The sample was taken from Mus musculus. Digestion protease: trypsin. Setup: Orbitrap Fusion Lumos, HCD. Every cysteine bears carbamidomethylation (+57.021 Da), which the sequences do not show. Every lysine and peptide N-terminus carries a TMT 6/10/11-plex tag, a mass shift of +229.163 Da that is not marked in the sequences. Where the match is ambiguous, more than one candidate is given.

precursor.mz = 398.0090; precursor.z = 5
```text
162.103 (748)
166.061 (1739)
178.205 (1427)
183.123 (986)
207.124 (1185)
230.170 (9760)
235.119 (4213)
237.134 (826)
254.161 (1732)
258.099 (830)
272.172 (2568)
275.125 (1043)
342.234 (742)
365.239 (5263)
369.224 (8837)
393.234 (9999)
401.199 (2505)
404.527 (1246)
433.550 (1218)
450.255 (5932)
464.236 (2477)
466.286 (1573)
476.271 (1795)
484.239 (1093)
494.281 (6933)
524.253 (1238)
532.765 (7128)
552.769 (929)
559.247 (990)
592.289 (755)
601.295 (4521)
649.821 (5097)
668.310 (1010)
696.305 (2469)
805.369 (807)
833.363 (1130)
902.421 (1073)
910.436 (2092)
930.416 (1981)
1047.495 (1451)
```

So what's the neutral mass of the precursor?
That works out to 1985.009 Da: (m/z − 1.00728) × 5.

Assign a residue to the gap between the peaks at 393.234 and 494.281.
The gap equals 101.047 and corresponds to threonine (T), which has a residue mass of 101.048.

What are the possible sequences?
YTPPPHHSGREEPRP
Confidence: secure

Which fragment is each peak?
393.234 b1, 230.170 tag ion, 369.224 y3, 532.765 y9 2+, 494.281 b2, 365.239 a1, 649.821 y11 2+, 601.295 y10 2+, 235.119 int. PH, 272.172 y2, 401.199 y10 3+, 464.236 y8 2+, 910.436 y8-NH3, 476.271 b2-H2O, 254.161 y2-H2O, 466.286 a2, 1047.495 y9-NH3, 524.253 y9-NH3 2+, 433.550 y11 3+, 207.124 int. PH-CO, 275.125 int. HH, 592.289 y10-H2O 2+

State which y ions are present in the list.
y2, y3, y8, y9, y10 and y11.